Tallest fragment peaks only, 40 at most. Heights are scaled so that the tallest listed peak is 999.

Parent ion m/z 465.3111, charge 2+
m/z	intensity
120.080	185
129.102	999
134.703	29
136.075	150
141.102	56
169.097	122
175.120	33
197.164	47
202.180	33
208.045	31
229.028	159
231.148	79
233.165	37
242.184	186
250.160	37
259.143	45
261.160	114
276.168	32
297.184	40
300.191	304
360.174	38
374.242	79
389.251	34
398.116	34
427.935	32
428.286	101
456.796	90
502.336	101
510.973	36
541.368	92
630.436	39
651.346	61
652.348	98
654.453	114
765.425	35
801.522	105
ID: KFILKPAI
Assignment confidence: almost certain, 99%
Mods: none
Share of listed intensity explained: 35%
Bond coverage: 5 of 7
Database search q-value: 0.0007
Protein match: Microtubule-associated protein 2 (MAP2, P11137)
Residues: 1484-1491
Fragment ions: [(120.080, "immonium F"), (259.143, "b2-NH3"), (276.168, "b2"), (300.191, "y3"), (374.242, "int. FIL"), (389.251, "b3"), (428.286, "y4"), (456.796, "parent-NH3²⁺"), (502.336, "b4"), (541.368, "y5"), (630.436, "b5"), (654.453, "y6"), (801.522, "y7")]

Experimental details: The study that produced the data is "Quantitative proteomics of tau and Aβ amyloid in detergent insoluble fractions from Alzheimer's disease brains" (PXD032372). The sample under study is from Homo sapiens. Sample conditions: material: frontal cortex; clinical group: Alzheimer's disease. Digest: Lys-N. Peptides were fragmented with HCD and the spectra were recorded on Orbitrap Eclipse.